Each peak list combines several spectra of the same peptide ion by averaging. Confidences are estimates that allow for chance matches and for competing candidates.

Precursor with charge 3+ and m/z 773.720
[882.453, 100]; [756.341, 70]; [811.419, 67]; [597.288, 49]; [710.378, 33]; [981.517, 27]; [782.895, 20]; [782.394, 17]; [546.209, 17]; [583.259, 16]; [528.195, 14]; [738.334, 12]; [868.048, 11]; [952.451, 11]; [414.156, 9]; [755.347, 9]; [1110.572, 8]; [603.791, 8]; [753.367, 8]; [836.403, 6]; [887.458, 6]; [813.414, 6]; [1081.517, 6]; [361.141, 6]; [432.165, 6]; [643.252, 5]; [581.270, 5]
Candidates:
1. Q(+0.98)SQSNPLPVEEQVATIYTGTR [0.55]
2. QSQSN(+0.98)PLPVEEQVATIYTGTR [0.20]
3. QSQ(+0.98)SNPLPVEEQVATIYTGTR [0.20]
Positional isomers that this scan does not fully resolve.
Protein match: ATP synthase subunit alpha, chloroplastic (atpA, P05022) | Protein positions: 423-443 | Organism: Zea mays
Peak annotations (top candidate): 414.16 b4-H2O+, 432.17 b4+, 528.20 b5-H2O+, 546.21 b5+, 583.26 internal PVEEQ, 597.29 y5+, 643.25 b6+, 710.38 y6+, 738.33 b7-H2O+, 756.34 b7+, 782.39 y14++, 782.90 y14++ iso1, 811.42 y7+, 882.45 y8+, 887.46 y16++, 952.45 b9+, 981.52 y9+, 1081.52 b10+

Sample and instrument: Species: Zea mays. MS/MS fragmentation: CID.